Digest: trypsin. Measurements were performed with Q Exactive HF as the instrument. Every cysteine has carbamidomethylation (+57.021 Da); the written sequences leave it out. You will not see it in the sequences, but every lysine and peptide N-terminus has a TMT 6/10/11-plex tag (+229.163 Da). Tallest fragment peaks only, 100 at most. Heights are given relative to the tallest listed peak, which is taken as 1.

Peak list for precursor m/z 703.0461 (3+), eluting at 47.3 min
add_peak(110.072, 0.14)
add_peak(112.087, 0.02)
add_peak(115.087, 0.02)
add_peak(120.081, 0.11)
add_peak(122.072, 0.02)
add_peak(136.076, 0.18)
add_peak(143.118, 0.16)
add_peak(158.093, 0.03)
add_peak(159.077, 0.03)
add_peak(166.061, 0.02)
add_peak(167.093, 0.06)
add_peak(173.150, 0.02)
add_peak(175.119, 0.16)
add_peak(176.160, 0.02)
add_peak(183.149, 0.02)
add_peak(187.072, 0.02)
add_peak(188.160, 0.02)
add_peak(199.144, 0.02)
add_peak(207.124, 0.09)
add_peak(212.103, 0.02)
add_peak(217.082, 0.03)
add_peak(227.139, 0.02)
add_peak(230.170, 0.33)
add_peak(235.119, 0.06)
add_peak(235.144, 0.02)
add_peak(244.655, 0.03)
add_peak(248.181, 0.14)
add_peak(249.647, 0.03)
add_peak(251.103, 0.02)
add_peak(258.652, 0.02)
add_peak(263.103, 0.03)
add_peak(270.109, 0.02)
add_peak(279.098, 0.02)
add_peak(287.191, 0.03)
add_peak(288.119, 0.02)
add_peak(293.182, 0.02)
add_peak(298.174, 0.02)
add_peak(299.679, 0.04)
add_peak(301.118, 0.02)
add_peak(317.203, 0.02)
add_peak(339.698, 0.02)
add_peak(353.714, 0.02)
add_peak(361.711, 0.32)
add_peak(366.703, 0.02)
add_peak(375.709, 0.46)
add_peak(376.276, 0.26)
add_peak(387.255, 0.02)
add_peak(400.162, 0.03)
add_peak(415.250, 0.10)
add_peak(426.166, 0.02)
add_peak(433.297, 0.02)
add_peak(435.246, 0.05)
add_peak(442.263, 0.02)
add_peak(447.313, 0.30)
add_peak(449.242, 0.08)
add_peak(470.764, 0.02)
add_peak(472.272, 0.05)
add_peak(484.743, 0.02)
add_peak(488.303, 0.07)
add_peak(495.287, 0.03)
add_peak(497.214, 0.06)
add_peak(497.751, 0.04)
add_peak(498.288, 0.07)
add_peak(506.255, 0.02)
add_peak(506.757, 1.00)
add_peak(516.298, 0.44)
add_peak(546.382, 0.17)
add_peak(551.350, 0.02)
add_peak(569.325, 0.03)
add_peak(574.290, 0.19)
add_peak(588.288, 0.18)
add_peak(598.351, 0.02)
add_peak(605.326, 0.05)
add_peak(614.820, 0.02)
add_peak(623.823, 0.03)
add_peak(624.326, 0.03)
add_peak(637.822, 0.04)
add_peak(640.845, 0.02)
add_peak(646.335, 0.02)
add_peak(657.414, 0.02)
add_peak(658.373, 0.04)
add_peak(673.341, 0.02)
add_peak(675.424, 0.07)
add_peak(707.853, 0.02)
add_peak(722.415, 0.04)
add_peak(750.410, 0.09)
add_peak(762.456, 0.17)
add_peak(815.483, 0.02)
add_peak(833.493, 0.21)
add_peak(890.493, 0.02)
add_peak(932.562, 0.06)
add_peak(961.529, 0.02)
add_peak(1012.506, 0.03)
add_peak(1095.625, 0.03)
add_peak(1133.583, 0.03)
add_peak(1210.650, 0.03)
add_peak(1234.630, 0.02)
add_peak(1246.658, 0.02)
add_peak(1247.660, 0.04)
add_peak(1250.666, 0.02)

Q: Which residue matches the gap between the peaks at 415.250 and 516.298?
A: gap=101.048; residue=threonine (T); residue mass=101.048

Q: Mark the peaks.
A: y1 +K (376.276); y2 +A (447.313); y3 +V (546.382); y4 +E (675.424); y5 +S (762.456); y6 +A (833.493); y7 +V (932.562); y8 +Y (1095.625); y9 +D (1210.650); b1 +G (287.191); b2 +Q (415.250); b3 +T (516.298); b5 +PH (750.410); b5^2 (375.709); b6^2 +F (449.242); b7 +D (1012.506); b7^2 (506.757); b8^2 +Y (588.288); b9^2 +V (637.822); b10^2 +A (673.341); y4-H2O (657.414); y6-H2O (815.483); b3-H2O (498.288); b5-H2O^2 (366.703); b7-H2O^2 (497.751); b11-H2O^2 (707.853); a2 (387.255); a3 (488.303); a5 (722.415); AS internal (159.077); PH-CO internal (207.124); SE internal (217.082); PH internal (235.119); DY-CO internal (251.103); FD internal (263.103); ASE-H2O internal (270.109); DY internal (279.098); ASE internal (288.119); HFD internal (400.162); FDY internal (426.166); PHFD internal (497.214); imm H (110.072); imm F (120.081); imm Y (136.076); intact tag (230.170)

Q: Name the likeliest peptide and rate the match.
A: GQTPHFDYVASEVAK
Posterior probability: 99%

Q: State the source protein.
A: 6,7-dimethyl-8-ribityllumazine synthase (ribH, Q31KZ5), residues 89 to 103.

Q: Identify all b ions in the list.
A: b1, b2, b3, b5, b6, b7, b8, b9 and b10.